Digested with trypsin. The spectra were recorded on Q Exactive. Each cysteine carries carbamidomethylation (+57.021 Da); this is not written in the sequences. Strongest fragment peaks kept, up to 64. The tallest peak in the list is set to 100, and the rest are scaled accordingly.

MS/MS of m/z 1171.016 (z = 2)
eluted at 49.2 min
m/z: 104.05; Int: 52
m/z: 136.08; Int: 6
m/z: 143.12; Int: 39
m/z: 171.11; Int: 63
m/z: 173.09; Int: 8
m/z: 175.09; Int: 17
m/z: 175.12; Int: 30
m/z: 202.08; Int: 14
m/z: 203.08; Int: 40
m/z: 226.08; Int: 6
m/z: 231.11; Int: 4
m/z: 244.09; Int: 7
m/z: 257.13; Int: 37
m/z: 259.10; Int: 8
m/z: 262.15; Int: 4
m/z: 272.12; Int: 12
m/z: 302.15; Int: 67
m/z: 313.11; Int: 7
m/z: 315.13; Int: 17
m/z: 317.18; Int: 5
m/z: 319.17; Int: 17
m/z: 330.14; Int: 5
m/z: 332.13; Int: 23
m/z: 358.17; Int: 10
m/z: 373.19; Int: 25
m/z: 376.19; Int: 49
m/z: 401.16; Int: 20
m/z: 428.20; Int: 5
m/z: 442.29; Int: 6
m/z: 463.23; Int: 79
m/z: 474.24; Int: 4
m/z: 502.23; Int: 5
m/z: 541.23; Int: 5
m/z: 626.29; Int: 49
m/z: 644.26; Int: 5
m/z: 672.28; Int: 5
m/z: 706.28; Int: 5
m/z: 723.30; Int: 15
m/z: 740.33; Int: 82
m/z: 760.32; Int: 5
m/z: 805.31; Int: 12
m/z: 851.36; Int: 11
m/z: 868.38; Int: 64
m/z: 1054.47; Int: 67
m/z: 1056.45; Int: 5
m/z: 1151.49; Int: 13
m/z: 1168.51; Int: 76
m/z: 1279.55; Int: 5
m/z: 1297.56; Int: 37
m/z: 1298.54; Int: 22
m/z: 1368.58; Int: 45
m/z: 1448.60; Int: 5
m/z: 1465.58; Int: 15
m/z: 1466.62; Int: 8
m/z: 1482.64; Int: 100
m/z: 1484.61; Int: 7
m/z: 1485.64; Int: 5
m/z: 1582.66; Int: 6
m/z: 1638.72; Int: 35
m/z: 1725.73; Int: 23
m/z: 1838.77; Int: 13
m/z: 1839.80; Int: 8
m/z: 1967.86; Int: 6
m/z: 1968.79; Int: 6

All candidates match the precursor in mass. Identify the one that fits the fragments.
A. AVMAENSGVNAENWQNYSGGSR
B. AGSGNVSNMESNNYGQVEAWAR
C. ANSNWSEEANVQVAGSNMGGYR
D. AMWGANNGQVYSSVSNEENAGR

Option A: AVMAENSGVNAENWQNYSGGSR. Matches (b and y ions) = 21 for A, 2 for B, 1 for C and 3 for D.

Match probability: 0.99
What each peak is: 175.12 (y1 +R) | 262.15 (y2 +S) | 319.17 (y3 +G) | 376.19 (y4 +G) | 463.23 (y5 +S) | 626.29 (y6 +Y) | 740.33 (y7 +N) | 868.38 (y8 +Q) | 1054.47 (y9 +W) | 1168.51 (y10 +N) | 1297.56 (y11 +E) | 1368.58 (y12 +A) | 1482.64 (y13 +N) | 1638.72 (y15 +GV) | 1725.73 (y16 +S) | 1839.80 (y17 +N) | 171.11 (b2 +AV) | 302.15 (b3 +M) | 373.19 (b4 +A) | 502.23 (b5 +E) | 760.32 (b8 +NSG) | 723.30 (y7-NH3) | 851.36 (y8-NH3) | 1151.49 (y10-NH3) | 1279.55 (y11-H2O) | 143.12 (a2) | 474.24 (a5) | 175.09 (internal MA-CO) | 202.08 (internal NS) | 203.08 (internal MA) | 226.08 (internal EN-H2O) | 231.11 (internal VM) | 244.09 (internal EN) | 259.10 (internal NSG) | 315.13 (internal AEN) | 332.13 (internal MAE) | 358.17 (internal NSGV) | 104.05 (imm M) | 136.08 (imm Y)